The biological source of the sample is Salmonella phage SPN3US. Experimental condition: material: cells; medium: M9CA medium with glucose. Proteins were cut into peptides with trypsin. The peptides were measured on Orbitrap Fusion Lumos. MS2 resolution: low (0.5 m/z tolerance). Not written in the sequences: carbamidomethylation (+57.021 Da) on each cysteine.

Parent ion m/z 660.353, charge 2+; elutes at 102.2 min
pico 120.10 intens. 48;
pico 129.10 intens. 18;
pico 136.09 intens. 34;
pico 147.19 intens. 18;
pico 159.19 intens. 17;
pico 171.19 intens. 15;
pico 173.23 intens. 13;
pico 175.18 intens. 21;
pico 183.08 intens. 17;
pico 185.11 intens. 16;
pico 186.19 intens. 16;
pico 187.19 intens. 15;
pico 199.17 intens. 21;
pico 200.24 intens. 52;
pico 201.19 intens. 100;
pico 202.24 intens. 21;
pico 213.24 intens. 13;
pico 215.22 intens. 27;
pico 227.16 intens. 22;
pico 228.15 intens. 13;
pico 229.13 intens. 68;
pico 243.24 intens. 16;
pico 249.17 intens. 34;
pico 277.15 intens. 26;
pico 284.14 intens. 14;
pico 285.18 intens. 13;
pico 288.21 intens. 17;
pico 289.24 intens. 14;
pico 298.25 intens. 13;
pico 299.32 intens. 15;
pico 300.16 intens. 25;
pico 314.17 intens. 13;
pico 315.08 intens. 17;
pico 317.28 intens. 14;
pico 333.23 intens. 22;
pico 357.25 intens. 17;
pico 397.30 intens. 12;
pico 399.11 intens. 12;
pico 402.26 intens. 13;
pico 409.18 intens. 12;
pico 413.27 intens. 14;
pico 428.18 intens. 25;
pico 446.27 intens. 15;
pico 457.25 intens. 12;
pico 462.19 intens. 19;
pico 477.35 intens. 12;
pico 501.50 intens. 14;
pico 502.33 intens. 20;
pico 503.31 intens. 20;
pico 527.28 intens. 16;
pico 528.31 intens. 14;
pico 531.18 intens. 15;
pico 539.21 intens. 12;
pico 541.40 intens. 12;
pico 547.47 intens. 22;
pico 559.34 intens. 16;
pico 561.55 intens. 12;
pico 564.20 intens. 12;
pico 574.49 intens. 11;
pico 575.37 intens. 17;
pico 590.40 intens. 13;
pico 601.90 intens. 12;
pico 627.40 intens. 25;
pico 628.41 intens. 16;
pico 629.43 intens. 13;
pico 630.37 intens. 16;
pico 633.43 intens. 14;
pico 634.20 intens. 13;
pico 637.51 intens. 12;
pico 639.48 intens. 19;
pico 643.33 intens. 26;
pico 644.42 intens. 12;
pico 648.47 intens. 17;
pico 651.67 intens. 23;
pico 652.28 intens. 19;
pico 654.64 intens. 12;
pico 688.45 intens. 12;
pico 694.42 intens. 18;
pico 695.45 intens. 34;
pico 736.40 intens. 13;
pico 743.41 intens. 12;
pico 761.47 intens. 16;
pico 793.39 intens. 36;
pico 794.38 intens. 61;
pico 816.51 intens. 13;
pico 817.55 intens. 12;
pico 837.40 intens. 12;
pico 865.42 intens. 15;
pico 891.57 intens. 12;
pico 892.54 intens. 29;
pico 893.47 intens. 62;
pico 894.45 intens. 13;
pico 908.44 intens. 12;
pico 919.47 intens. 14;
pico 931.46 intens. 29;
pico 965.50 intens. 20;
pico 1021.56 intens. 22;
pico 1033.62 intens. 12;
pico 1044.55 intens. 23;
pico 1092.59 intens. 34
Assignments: y1 +K (147.19), y2 +W (333.23), y5 +FDV (694.42), y6 +V (793.39), y7 +V (892.54), b2 +DI (229.13), b3 +A (300.16), b4 +Q (428.18), b5 +V (527.28), y1-H2O (129.10), a2 (201.19), imm F (120.10), imm W (159.19)
Candidate peptides: {"DIAQVVFDVWK": "99%"}
Share of listed intensity explained: 22%
Bond coverage: 7 of 10
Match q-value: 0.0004
Residues the ladder does not order: D1-I2, F7-V9